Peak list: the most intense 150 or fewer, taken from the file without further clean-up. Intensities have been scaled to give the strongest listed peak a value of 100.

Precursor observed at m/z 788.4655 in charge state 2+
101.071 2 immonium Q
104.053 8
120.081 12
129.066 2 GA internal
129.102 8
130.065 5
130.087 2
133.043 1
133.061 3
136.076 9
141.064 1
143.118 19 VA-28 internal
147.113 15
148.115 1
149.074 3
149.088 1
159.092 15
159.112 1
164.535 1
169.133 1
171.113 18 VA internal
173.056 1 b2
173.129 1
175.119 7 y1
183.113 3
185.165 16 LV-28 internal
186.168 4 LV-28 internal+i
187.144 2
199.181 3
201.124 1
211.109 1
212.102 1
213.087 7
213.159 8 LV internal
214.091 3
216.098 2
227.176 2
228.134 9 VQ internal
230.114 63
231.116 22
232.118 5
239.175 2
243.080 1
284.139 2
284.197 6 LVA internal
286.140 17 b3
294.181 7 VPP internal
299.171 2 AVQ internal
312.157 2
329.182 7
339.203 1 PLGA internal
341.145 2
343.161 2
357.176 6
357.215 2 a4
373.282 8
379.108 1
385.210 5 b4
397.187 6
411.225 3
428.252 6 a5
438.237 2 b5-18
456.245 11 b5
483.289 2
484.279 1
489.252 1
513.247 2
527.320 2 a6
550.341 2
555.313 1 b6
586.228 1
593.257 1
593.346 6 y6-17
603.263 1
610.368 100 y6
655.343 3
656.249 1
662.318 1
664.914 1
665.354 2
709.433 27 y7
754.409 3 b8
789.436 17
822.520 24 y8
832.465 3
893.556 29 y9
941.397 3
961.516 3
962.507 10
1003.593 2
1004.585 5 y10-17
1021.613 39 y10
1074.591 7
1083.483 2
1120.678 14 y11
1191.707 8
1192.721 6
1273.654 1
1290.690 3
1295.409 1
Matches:
#1 GDLVAVQALVPPLGAR | 0.99
Modified residues: none
Chemical formula: C71H122N20O20
Mass error: +1.3 ppm
Backbone bonds with an ion: 10 of 15
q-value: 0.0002
Taxon: Trypanosoma brucei
Precursor neutral mass: 1574.916 Da

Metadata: The sample originates from Trypanosoma brucei. Experimental condition: material: cells; time: bloodstream form. Peptides were produced with trypsin as the protease. Note that the instrument was Q Exactive. Fragments with a clear isotope pattern were recalculated as singly charged ions.